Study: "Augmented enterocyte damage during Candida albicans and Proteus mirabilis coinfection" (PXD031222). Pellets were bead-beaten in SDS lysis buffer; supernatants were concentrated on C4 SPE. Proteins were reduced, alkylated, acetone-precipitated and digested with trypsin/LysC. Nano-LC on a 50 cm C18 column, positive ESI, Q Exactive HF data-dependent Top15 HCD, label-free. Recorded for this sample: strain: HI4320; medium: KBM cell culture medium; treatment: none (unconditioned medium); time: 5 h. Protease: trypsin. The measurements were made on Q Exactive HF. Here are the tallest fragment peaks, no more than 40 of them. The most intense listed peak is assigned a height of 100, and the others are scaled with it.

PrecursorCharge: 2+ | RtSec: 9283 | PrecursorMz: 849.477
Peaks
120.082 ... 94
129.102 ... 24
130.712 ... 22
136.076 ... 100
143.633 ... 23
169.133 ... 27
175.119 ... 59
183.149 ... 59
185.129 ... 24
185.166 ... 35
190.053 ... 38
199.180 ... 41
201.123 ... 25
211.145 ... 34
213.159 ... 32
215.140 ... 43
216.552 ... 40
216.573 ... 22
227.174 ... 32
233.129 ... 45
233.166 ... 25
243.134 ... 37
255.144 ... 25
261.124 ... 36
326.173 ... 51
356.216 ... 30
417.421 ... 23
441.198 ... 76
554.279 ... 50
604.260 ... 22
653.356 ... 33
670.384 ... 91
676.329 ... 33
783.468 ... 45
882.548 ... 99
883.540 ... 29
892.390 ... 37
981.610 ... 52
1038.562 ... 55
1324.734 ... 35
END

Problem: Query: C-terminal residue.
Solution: It is arginine (R).

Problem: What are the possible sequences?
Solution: YPIDDLVVIPITSPR
Estimated confidence: 0.99

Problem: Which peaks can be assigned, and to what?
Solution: 136.076 immonium Y | 175.119 y1 | 233.129 a2 | 255.144 y2-NH3 | 261.124 b2 | 326.173 internal PID | 441.198 internal PIDD | 554.279 internal PIDDL | 604.260 b5 | 653.356 y6-NH3 | 670.384 y6 | 783.468 y7 | 882.548 y8 | 981.610 y9 | 1324.734 y12

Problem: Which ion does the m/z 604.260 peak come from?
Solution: The ion at m/z 604.260 is b5, corresponding to the first 5 residues (YPIDD), charge 1+.

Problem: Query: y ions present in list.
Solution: y1, y6, y7, y8, y9 and y12.

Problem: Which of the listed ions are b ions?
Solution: b2 and b5.